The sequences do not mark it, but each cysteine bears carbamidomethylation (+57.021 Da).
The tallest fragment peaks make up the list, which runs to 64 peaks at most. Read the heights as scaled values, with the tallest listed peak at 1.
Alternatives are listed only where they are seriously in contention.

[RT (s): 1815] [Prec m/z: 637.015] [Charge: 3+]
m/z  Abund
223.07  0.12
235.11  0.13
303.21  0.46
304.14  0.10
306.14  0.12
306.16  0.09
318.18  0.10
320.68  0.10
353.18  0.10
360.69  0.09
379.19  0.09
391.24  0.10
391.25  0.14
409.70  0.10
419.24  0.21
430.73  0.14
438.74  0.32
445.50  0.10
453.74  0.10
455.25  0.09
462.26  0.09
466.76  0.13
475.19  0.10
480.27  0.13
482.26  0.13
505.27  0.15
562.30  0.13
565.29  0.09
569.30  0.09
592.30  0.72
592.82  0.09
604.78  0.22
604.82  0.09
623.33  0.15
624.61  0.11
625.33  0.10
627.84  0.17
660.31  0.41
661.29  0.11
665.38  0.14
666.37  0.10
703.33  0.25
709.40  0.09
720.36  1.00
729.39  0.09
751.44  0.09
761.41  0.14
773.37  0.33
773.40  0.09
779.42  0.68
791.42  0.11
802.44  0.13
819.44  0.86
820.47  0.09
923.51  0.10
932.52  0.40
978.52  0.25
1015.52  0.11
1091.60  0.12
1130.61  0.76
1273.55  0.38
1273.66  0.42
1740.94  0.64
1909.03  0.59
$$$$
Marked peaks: 303.21 = y2 +KR | 505.27 = y4 +SD | 592.30 = y5 +S | 720.36 = y6 +Q | 360.69 = y6^2+ | 819.44 = y7 +V | 932.52 = y8 +I | 466.76 = y8^2+ | 1130.61 = y10 +PT | 802.44 = y14^2+ | 1740.94 = y15 +H | 306.16 = b3 +APH | 419.24 = b4 +I | 665.38 = b6 +FV | 779.42 = b7 +N | 438.74 = b8^2+ +P | 703.33 = y6-NH3 | 761.41 = b7-H2O | 480.27 = b9-H2O^2+ | 391.25 = a4 | 1909.03 = prec
Call: APHIFVNPTIVQSSDKR, near certain, 99%
Modifications: none | Molecular formula: C85H137N25O25 | Calculated monoisotopic mass: 1908.0217 Da | Share of listed intensity explained: 57% | Protein's organism: Brucella abortus | Neutral mass: 1908.023 Da

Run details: Source organism: Brucella abortus. Sample details: material: cell lysate; extract: Strep-tag affinity pull-down of MpcA (MagStrep XT beads). Proteins were digested with trypsin. Instrument = timsTOF Pro.